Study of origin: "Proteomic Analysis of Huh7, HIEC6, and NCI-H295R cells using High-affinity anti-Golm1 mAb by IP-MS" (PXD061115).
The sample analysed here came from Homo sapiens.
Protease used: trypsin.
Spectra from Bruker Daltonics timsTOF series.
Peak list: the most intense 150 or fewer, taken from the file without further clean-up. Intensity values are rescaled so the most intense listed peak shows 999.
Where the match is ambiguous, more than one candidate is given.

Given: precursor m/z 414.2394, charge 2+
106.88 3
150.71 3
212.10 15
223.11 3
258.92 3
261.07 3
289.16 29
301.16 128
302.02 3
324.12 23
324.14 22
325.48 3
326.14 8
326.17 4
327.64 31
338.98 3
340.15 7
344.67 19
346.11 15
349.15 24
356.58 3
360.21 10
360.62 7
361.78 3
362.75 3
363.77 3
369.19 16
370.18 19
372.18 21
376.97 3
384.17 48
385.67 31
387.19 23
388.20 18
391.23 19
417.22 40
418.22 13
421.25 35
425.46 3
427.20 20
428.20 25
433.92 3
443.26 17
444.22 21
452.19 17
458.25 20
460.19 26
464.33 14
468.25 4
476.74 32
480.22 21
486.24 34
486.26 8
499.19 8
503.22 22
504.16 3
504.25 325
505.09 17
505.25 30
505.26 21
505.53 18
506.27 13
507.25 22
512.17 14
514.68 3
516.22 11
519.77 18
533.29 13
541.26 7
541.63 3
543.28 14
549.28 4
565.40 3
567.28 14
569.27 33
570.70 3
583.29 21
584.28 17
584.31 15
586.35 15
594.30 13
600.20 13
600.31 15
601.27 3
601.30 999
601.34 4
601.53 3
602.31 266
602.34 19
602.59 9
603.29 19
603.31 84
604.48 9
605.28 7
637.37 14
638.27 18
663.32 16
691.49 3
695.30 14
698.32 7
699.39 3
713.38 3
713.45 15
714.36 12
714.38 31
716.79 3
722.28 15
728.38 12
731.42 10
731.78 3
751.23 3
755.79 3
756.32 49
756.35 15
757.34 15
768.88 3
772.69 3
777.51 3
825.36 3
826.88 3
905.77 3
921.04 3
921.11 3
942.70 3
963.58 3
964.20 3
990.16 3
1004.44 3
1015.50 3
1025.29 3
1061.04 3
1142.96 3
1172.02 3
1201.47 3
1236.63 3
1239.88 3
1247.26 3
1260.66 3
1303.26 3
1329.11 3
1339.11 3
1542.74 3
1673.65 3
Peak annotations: 289.16 -> y(2), 301.16 -> y(5)++, 417.22 -> y(3), 418.22 -> y(3) isotope, 486.24 -> y(4)-H2O, 504.25 -> y(4), 505.25 -> y(4) isotope, 583.29 -> y(5)-H2O, 584.28 -> y(5)-NH3, 601.30 -> y(5), 602.31 -> y(5) isotope, 714.38 -> y(6)
Potential peptides:
1. LLPSQNR: 99%
PTMs: none
Elemental formula: C35H62N12O11
Error: -2.2 ppm
Bond coverage: 5 of 6
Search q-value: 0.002
Organism: Homo sapiens
Observed mass: 826.464 Da